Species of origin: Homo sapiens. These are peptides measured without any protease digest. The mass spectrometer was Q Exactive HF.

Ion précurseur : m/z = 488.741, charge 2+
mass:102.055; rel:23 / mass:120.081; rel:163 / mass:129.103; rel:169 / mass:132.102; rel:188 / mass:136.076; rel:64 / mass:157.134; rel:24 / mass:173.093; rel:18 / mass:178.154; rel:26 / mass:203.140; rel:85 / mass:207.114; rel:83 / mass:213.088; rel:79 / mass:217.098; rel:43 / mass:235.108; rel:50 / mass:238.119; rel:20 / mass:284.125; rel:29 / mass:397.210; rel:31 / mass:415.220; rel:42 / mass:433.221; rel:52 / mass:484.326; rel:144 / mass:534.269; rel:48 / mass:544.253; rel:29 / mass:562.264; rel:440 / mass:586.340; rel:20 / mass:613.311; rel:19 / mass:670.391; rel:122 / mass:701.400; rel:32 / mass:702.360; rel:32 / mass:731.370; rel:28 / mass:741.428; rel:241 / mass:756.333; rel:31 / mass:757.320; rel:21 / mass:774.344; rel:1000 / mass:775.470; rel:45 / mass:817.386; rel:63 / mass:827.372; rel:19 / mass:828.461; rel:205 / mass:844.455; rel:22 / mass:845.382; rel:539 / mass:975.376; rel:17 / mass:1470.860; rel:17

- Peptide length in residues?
  The peptide is 8 residues long.

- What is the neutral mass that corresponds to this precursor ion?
  It is 975.467 Da, since (m/z − 1.00728) × 2 gives that value.

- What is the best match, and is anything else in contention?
  REFEPDAI
Confidence: 98%

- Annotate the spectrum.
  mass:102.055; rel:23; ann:imm. E / mass:120.081; rel:163; ann:imm. F / mass:129.103; rel:169; ann:n/a / mass:132.102; rel:188; ann:y1 / mass:136.076; rel:64; ann:n/a / mass:157.134; rel:24; ann:n/a / mass:173.093; rel:18; ann:n/a / mass:178.154; rel:26; ann:n/a / mass:203.140; rel:85; ann:y2 / mass:207.114; rel:83; ann:n/a / mass:213.088; rel:79; ann:internal-PD / mass:217.098; rel:43; ann:n/a / mass:235.108; rel:50; ann:n/a / mass:238.119; rel:20; ann:n/a / mass:284.125; rel:29; ann:internal-PDA / mass:397.210; rel:31; ann:y4-H2O / mass:415.220; rel:42; ann:y4 / mass:433.221; rel:52; ann:b3 / mass:484.326; rel:144; ann:n/a / mass:534.269; rel:48; ann:a4 / mass:544.253; rel:29; ann:n/a / mass:562.264; rel:440; ann:b4 / mass:586.340; rel:20; ann:n/a / mass:613.311; rel:19; ann:n/a / mass:670.391; rel:122; ann:n/a / mass:701.400; rel:32; ann:n/a / mass:702.360; rel:32; ann:n/a / mass:731.370; rel:28; ann:n/a / mass:741.428; rel:241; ann:n/a / mass:756.333; rel:31; ann:b6-H2O / mass:757.320; rel:21; ann:b6-NH3 / mass:774.344; rel:1000; ann:b6 / mass:775.470; rel:45; ann:n/a / mass:817.386; rel:63; ann:a7 / mass:827.372; rel:19; ann:b7-H2O / mass:828.461; rel:205; ann:n/a / mass:844.455; rel:22; ann:n/a / mass:845.382; rel:539; ann:b7 / mass:975.376; rel:17; ann:n/a / mass:1470.860; rel:17; ann:n/a

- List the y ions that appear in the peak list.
  y1, y2 and y4.

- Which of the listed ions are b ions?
  b3, b4, b6 and b7.

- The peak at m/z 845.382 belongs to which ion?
  That peak, m/z 845.382, is b7: the first 7 residues (REFEPDA), charge 1+.

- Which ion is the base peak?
  m/z 774.344 represents b6, namely the first 6 residues (REFEPD), charge 1+.